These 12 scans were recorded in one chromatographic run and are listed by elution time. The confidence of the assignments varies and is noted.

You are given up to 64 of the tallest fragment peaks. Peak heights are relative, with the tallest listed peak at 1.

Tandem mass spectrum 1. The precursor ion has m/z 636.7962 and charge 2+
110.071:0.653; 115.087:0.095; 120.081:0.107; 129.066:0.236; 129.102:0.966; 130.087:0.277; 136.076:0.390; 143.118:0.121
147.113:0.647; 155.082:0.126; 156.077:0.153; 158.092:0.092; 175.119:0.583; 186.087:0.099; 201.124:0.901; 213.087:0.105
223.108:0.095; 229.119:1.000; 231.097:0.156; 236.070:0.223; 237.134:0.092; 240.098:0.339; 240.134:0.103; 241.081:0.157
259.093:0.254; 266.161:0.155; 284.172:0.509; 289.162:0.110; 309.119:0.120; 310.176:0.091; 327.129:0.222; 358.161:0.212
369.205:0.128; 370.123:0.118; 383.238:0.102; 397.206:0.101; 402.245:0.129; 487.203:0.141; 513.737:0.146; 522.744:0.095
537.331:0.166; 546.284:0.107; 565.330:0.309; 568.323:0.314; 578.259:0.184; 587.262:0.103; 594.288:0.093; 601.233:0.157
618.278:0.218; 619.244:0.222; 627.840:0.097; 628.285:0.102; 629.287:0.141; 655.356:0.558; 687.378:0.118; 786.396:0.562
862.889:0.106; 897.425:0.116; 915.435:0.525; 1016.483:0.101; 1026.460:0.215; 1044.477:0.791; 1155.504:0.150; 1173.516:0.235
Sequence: VEEEMSGQVHK - confident
PTMs: none
Mass error: -2.9 ppm
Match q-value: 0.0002
Order not fixed by the main ion series: G7-Q8
Assignments: 110.07 -> immonium H | 129.10 -> y1-H2O | 130.09 -> y1-NH3 | 147.11 -> y1 | 158.09 -> int GQ-CO | 186.09 -> int GQ | 201.12 -> a2 | 229.12 -> b2 | 231.10 -> int EE-CO | 237.13 -> int VH | 241.08 -> int EE-H2O | 259.09 -> int EE | 266.16 -> y2-H2O | 284.17 -> y2 | 358.16 -> b3 | 383.24 -> y3 | 487.20 -> b4 | 513.74 -> y9-H2O++ | 522.74 -> y9++ | 568.32 -> y5 | 578.26 -> y10-H2O++ | 587.26 -> y10++ | 628.29 -> prec-NH3++ | 655.36 -> y6 | 786.40 -> y7 | 897.43 -> y8-H2O | 915.44 -> y8 | 1026.46 -> y9-H2O | 1044.48 -> y9 | 1155.50 -> y10-H2O | 1173.52 -> y10

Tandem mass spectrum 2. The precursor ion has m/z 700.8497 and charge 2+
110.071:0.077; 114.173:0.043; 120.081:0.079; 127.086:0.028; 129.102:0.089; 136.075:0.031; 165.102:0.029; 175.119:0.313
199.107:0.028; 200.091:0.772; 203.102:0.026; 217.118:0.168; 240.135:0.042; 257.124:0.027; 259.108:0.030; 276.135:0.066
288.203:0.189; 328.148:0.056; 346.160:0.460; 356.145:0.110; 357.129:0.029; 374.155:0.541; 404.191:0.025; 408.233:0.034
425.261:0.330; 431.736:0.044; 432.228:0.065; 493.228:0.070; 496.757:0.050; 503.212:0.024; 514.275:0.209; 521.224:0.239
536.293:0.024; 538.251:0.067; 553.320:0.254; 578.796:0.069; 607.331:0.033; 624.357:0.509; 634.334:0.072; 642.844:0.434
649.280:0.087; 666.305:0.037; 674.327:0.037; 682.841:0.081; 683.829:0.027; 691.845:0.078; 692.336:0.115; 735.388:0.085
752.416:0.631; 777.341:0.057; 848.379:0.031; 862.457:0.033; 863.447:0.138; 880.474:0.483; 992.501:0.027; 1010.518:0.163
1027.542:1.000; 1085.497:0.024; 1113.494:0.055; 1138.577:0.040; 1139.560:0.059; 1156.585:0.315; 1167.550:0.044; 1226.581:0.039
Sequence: no reliable match

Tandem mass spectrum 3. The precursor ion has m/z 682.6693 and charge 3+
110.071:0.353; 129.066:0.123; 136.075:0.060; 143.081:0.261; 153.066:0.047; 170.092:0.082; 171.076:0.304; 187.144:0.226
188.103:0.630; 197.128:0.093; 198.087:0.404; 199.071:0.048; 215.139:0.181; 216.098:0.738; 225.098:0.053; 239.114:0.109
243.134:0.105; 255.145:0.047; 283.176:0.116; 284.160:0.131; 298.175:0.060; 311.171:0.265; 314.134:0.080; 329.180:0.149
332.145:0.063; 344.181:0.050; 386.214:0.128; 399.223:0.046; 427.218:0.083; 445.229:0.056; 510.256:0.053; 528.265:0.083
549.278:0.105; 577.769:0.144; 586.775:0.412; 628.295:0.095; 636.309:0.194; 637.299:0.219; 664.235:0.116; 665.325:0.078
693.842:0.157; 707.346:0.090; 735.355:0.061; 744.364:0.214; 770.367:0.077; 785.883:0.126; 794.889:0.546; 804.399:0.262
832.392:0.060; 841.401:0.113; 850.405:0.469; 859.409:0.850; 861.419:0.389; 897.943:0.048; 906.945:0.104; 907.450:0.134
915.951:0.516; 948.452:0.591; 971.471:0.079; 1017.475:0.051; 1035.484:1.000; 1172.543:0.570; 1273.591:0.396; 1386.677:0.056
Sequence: NTIETTLTHSSGPASYGGPR - confident
PTMs: none
Mass error: +2.3 ppm
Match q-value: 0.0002
Order not fixed by the main ion series: N1-T2, G18-R20
Assignments: 110.07 -> immonium H | 136.08 -> immonium Y | 187.14 -> int TI-CO | 188.10 -> a2 | 197.13 -> int TI-H2O | 198.09 -> b2-H2O | 199.07 -> b2-NH3 | 215.14 -> int TI | 216.10 -> b2 | 225.10 -> int HS | 239.11 -> int TH | 243.13 -> int IE | 255.15 -> y2-NH3 | 311.17 -> b3-H2O | 314.13 -> int ETT-H2O | 329.18 -> b3 | 332.15 -> int ETT | 344.18 -> int TIE | 386.21 -> y4 | 445.23 -> int TIET | 549.28 -> y5 | 577.77 -> y12-H2O++ | 586.78 -> y12++ | 628.30 -> y13-H2O++ | 636.31 -> y6 | 637.30 -> y13++ | 693.84 -> y14++ | 707.35 -> y7 | 735.36 -> y15-H2O++ | 744.36 -> y15++ | 785.88 -> y16-H2O++ | 794.89 -> y16++ | 804.40 -> y8 | 850.41 -> b17-H2O++ | 859.41 -> b17++ | 861.42 -> y9 | 906.95 -> y18-H2O++ | 907.45 -> y18-H2O++ M+1 | 915.95 -> y18++ | 948.45 -> y10 | 1017.48 -> y11-H2O | 1035.48 -> y11 | 1172.54 -> y12 | 1273.59 -> y13 | 1386.68 -> y14

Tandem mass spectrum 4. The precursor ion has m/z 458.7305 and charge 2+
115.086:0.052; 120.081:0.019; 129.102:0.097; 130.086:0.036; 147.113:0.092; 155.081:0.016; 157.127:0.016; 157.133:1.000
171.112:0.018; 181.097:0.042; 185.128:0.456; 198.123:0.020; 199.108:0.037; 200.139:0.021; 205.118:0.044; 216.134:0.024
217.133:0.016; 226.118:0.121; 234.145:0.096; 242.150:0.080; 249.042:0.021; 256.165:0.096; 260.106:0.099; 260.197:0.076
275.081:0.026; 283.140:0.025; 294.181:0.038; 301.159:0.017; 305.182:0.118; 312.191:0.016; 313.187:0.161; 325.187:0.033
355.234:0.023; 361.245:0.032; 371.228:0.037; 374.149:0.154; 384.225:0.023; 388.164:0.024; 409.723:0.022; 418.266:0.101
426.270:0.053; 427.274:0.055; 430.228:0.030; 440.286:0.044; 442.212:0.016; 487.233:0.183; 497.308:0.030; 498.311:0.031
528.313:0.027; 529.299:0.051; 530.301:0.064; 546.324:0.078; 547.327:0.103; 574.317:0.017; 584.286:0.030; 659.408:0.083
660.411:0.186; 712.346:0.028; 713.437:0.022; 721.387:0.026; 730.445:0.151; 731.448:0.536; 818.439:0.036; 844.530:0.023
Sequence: VC(cam)NIPQVS - possible
Assignments: 205.12 -> y2 | 260.11 -> b2 | 374.15 -> b3 | 430.23 -> y4 | 487.23 -> b4 | 584.29 -> b5 | 712.35 -> b6

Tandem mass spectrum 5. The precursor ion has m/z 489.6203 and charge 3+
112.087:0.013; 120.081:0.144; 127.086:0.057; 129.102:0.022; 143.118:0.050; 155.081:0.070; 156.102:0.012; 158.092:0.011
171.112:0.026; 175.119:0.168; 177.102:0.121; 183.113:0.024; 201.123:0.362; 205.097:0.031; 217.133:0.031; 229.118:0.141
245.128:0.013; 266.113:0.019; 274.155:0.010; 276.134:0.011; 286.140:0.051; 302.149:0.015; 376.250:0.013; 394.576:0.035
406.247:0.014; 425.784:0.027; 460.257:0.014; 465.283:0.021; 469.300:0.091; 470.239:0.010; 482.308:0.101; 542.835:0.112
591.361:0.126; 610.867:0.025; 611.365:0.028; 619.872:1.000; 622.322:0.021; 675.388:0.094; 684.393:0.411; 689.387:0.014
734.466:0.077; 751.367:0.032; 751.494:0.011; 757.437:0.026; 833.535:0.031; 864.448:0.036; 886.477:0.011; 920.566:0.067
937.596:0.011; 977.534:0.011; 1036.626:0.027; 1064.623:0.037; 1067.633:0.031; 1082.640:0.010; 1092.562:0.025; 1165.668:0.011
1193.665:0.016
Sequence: VQ(deam)GPFSVIRPPLR - confident
PTMs: deamidation on Q2
Mass error: -1.0 ppm
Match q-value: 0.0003
Order not fixed by the main ion series: I8-R9, P10-L12
Assignments: 112.09 -> immonium R-NH3 | 120.08 -> immonium F | 127.09 -> int GP-CO | 155.08 -> int GP | 158.09 -> y1-NH3 | 175.12 -> y1 | 201.12 -> a2 | 217.13 -> int PF-CO | 229.12 -> b2 | 245.13 -> int PF | 286.14 -> b3 | 302.15 -> int GPF | 376.25 -> y6++ | 394.58 -> y10+++ | 425.78 -> y7++ | 465.28 -> y4-NH3 | 469.30 -> y8++ | 482.31 -> y4 | 542.84 -> y9++ | 591.36 -> y10++ | 610.87 -> y11-H2O++ | 611.37 -> y11-NH3++ | 619.87 -> y11++ | 675.39 -> y12-H2O++ | 684.39 -> y12++ | 734.47 -> y6-NH3 | 751.49 -> y6 | 833.54 -> y7-NH3 | 920.57 -> y8-NH3 | 937.60 -> y8 | 1067.63 -> y9-NH3

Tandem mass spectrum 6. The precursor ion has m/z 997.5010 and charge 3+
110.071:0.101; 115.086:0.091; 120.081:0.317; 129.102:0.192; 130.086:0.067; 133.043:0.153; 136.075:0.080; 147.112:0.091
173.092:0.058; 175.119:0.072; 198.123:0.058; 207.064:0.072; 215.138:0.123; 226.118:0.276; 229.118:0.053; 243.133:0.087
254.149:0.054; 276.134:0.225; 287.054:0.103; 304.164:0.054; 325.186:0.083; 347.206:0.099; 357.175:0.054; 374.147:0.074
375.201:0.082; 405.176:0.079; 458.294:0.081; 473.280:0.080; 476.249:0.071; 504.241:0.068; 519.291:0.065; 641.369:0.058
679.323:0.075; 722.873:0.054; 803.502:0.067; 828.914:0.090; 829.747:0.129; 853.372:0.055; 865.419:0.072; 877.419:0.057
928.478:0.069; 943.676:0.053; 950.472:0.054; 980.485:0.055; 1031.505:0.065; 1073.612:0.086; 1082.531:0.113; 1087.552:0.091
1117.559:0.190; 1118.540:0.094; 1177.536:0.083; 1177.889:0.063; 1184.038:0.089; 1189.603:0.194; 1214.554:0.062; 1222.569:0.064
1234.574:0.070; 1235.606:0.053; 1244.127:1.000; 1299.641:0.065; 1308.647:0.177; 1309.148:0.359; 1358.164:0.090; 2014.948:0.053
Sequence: no confident match

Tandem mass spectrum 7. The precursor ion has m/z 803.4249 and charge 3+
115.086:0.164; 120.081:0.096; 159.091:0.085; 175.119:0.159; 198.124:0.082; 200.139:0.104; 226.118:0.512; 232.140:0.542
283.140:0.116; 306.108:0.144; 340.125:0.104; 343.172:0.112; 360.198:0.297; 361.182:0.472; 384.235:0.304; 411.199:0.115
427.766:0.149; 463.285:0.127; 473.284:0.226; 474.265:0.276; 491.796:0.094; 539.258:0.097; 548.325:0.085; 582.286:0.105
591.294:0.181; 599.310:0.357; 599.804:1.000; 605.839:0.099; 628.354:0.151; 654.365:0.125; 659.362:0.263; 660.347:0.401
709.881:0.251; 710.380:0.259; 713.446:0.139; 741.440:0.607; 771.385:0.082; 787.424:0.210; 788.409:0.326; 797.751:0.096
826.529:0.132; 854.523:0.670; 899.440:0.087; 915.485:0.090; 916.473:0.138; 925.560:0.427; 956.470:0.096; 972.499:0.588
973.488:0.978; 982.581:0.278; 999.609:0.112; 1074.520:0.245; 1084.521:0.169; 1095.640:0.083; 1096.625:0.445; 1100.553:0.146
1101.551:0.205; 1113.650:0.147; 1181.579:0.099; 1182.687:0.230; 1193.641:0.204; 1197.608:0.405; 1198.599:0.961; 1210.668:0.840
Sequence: NLRPFLLAGNNPQGQQWLQ(deam)GR - likely / NLRPFLLAGNNPQGQQ(deam)WLQGR - unlikely / NLRPFLIAGNNPQGQQ(deam)WLQGR - unlikely / NLRPFLLAGNNPQGQ(deam)QWLQGR - unlikely
Assignments for the first candidate: 120.08 -> immonium F | 159.09 -> immonium W | 175.12 -> y1 | 198.12 -> int PQ-CO | 200.14 -> a2 | 226.12 -> int PQ | 232.14 -> y2 | 283.14 -> int PQG | 343.17 -> y3-H2O | 361.18 -> y3 | 384.24 -> b3 | 411.20 -> int PQGQ | 427.77 -> b7++ | 463.29 -> b8++ | 474.27 -> y4 | 491.80 -> b9++ | 539.26 -> int PQGQQ | 591.29 -> y10-NH3++ | 599.80 -> y10++ | 605.84 -> b11++ | 628.35 -> b5 | 654.37 -> b12++ | 660.35 -> y5 | 709.88 -> b13-NH3++ | 710.38 -> b13-NH3++ M+1 | 713.45 -> a6 | 741.44 -> b6 | 771.39 -> y6-NH3 | 788.41 -> y6 | 797.75 -> prec-NH3+++ | 826.53 -> a7 | 854.52 -> b7 | 899.44 -> y7-NH3 | 916.47 -> y7 | 925.56 -> b8 | 973.49 -> y8 | 982.58 -> b9 | 1084.52 -> y9-NH3 | 1096.63 -> b10 | 1101.55 -> y9 | 1181.58 -> y10-NH3 | 1193.64 -> b11-NH3 | 1198.60 -> y10 | 1210.67 -> b11

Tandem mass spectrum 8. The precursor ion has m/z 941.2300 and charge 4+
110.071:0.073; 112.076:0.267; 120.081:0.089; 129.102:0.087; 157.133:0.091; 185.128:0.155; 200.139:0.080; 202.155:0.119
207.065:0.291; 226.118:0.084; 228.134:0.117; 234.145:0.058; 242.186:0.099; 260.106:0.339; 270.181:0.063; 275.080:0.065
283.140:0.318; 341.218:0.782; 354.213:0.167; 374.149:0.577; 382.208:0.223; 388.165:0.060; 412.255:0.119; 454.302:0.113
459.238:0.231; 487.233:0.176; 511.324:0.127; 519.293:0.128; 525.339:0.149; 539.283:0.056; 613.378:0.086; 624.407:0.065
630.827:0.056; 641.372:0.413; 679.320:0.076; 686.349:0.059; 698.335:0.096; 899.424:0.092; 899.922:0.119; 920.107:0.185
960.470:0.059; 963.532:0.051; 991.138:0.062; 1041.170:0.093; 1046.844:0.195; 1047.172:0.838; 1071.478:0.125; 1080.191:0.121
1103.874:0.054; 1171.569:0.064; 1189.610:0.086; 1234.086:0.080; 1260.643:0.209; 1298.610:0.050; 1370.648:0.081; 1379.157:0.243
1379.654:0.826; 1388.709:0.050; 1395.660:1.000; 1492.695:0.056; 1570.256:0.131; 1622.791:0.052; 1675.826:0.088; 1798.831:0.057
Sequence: LAK(fo)IAVPANVPGHFQVFFPAHSGFHQSYFTGFSK - possible
Assignments: 110.07 -> immonium H | 120.08 -> immonium F | 129.10 -> y1-H2O | 157.13 -> a2 | 185.13 -> b2 | 234.15 -> y2 | 283.14 -> int PAN | 341.22 -> b3 | 382.21 -> int VPAN | 412.26 -> int AK(fo)IA | 454.30 -> b4 | 525.34 -> b5 | 539.28 -> y5 | 624.41 -> b6 | 686.35 -> y6 | 899.42 -> y16++ | 899.92 -> y16++ M+1 | 1046.84 -> y28+++ | 1370.65 -> y24-NH3++ | 1379.16 -> y24++ | 1492.70 -> y13

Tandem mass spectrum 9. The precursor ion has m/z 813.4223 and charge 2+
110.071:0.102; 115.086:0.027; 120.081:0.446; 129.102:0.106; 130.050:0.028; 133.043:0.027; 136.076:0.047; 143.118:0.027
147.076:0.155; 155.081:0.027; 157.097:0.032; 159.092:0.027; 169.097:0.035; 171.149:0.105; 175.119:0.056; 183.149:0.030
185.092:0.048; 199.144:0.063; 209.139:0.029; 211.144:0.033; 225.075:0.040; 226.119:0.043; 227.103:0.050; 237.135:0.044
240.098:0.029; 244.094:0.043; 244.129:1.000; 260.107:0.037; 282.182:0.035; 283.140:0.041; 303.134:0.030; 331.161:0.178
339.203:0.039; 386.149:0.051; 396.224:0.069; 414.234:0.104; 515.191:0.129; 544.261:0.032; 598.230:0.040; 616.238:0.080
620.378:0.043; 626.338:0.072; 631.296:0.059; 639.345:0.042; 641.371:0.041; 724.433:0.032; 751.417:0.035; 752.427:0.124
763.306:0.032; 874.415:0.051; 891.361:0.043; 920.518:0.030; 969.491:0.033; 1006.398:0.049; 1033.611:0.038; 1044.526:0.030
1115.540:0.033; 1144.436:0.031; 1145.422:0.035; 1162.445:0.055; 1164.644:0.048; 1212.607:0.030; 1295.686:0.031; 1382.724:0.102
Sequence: GDKLPLGAPALMMSPQ - confident
PTMs: none
Mass error: -1.0 ppm
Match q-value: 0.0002
Order not fixed by the main ion series: G1-L4, P5-A8, P9-A10
Assignments: 130.05 -> y1-NH3 | 147.08 -> y1 | 157.10 -> int SP-CO | 169.10 -> int AP | 183.15 -> int LP-CO | 185.09 -> int SP | 211.14 -> int LP | 226.12 -> y2-H2O | 227.10 -> y2-NH3 | 244.13 -> y2 | 282.18 -> int PAL | 283.14 -> b3-H2O | 331.16 -> y3 | 339.20 -> int PLGA | 396.22 -> b4-H2O | 414.23 -> b4 | 544.26 -> int PALMM | 631.30 -> int PALMMS | 639.35 -> b13-H2O++ | 724.43 -> a8 | 752.43 -> b8 | 874.42 -> y8 | 920.52 -> b10 | 1033.61 -> b11 | 1164.64 -> b12 | 1212.61 -> y12 | 1295.69 -> b13 | 1382.72 -> b14

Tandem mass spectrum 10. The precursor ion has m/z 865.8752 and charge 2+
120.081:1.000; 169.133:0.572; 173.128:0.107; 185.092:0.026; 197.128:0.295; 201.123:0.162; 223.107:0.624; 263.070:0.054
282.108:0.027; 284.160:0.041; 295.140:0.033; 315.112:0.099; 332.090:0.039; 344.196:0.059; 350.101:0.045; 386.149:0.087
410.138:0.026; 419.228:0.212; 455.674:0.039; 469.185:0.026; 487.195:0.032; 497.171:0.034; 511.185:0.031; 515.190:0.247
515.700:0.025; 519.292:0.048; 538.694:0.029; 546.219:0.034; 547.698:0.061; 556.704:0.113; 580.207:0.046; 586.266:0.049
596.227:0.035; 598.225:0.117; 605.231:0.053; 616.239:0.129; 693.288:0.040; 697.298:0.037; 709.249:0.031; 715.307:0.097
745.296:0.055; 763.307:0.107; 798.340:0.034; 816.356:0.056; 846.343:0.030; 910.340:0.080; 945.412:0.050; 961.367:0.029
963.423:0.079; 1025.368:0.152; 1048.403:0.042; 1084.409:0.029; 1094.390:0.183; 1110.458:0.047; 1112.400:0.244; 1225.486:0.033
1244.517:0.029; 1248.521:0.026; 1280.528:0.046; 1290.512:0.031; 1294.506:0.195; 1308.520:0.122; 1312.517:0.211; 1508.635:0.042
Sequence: VTPGC(cam)AETFM(ox)DSPVFG - confident
PTMs: carbamidomethylation on C5 and oxidation on M10
Mass error: +1.8 ppm
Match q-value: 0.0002
Order not fixed by the main ion series: V1-T2, P3-A6, P13-V14, F15-G16
Assignments: 120.08 -> immonium F | 169.13 -> int PV-CO | 173.13 -> a2 | 185.09 -> int SP | 197.13 -> int PV | 201.12 -> b2 | 223.11 -> y2 | 263.07 -> int M(ox)D | 284.16 -> int SPV | 315.11 -> int PGC(cam) | 332.09 -> int M(ox)DS-H2O | 344.20 -> int PVF | 350.10 -> int M(ox)DS | 386.15 -> int PGC(cam)A | 410.14 -> int FM(ox)D | 419.23 -> y4 | 497.17 -> int FM(ox)DS | 511.19 -> int TFM(ox)D | 515.19 -> int PGC(cam)AE | 586.27 -> b6 | 616.24 -> int PGC(cam)AET | 697.30 -> b7-H2O | 715.31 -> b7 | 798.34 -> b8-H2O | 816.36 -> b8 | 945.41 -> b9-H2O | 963.42 -> b9 | 1110.46 -> b10 | 1225.49 -> b11 | 1248.52 -> b12-CH4SO | 1294.51 -> b12-H2O | 1312.52 -> b12 | 1508.64 -> b14

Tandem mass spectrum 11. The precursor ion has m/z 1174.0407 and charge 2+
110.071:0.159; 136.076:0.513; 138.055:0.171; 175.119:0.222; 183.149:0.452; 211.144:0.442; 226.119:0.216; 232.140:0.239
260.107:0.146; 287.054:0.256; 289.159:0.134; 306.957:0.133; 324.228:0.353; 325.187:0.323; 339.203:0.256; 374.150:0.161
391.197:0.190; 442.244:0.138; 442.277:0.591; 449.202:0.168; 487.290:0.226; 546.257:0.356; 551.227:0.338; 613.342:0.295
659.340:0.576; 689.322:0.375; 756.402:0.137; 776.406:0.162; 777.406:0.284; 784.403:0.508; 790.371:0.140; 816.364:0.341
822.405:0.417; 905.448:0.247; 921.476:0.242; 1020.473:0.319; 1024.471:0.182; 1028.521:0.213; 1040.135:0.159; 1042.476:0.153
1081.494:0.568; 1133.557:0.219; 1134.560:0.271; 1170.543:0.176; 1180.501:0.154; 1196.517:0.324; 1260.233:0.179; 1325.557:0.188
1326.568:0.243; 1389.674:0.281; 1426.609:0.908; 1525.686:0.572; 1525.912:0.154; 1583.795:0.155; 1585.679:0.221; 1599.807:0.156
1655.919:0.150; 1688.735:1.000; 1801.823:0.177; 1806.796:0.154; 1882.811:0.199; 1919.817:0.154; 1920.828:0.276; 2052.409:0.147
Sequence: YGDPLIYVTEN(deam)GFSTPSSENR - confident
PTMs: deamidation on N11
Mass error: +0.7 ppm
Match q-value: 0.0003
Order not fixed by the main ion series: Y1-L5, F13-S14, P16-E19
Assignments: 136.08 -> immonium Y | 175.12 -> y1 | 289.16 -> y2 | 324.23 -> int PLI | 487.29 -> int PLIY | 546.26 -> b5 | 659.34 -> b6 | 689.32 -> y6 | 790.37 -> y7 | 822.41 -> b7 | 921.48 -> b8 | 1024.47 -> y9 | 1081.49 -> y10 | 1133.56 -> b10-H2O | 1134.56 -> b10-H2O M+1 | 1196.52 -> y11 | 1325.56 -> y12 | 1326.57 -> y12 M+1 | 1426.61 -> y13 | 1525.69 -> y14 | 1688.74 -> y15 | 1801.82 -> y16

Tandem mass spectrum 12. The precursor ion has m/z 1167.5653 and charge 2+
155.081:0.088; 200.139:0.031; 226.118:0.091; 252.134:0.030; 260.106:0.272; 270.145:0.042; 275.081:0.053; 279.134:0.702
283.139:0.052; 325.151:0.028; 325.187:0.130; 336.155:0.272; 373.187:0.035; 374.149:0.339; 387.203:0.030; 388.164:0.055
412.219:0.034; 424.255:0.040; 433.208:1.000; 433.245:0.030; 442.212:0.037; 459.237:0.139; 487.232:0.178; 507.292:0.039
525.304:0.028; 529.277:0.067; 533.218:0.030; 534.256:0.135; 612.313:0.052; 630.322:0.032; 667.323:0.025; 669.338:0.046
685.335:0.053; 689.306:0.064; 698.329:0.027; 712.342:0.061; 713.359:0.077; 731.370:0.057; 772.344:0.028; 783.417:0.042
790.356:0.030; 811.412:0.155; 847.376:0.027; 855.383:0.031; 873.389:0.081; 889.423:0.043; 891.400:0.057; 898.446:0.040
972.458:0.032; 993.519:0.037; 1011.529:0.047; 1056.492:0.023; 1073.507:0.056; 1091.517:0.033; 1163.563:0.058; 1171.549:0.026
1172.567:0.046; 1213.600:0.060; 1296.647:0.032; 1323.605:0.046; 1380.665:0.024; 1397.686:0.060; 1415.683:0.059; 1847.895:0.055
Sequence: VC(cam)NIPQVSIC(cam)PFQK(fo)TTPGPY - probable
PTMs: carbamidomethylation on C2, carbamidomethylation on C10 and formylation on K14
Mass error: -1.0 ppm
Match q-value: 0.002
Order not fixed by the main ion series: V1-C2, P5-Q6, P11-F12, Q13-T15, P19-Y20
Assignments: 155.08 -> int PG | 226.12 -> int PQ | 252.13 -> int PGP | 260.11 -> b2 | 275.08 -> int C(cam)N | 279.13 -> y2 | 325.19 -> int NIP | 336.16 -> y3 | 373.19 -> int PFQ | 374.15 -> b3 | 388.16 -> int C(cam)NI | 412.22 -> int PQVS | 433.21 -> y4 | 459.24 -> a4 | 487.23 -> b4 | 525.30 -> int PQVSI | 529.28 -> int PFQK(fo) | 533.22 -> int C(cam)PFQ | 534.26 -> y5 | 630.32 -> int PFQK(fo)T | 685.34 -> int PQVSIC(cam) | 712.34 -> b6 | 731.37 -> int PFQK(fo)TT | 783.42 -> a7 | 811.41 -> b7 | 898.45 -> b8 | 993.52 -> b9-H2O | 1011.53 -> b9 | 1163.56 -> y10 | 1171.55 -> b10 | 1323.61 -> y11 | 1415.68 -> b12 | 1847.90 -> y16

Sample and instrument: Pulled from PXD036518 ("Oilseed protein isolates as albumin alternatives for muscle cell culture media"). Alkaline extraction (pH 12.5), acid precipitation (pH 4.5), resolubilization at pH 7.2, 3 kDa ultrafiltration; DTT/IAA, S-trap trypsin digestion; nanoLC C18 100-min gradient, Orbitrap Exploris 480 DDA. Conditions of this sample: organism: Brassica napus; material: rapeseed protein isolate; extract: alkaline extraction, acid precipitation, soluble at pH 7.2, ultrafiltration 3 kDa. enzyme=trypsin. The measurements used Orbitrap Exploris 480 as the mass spectrometer and HCD for fragmentation.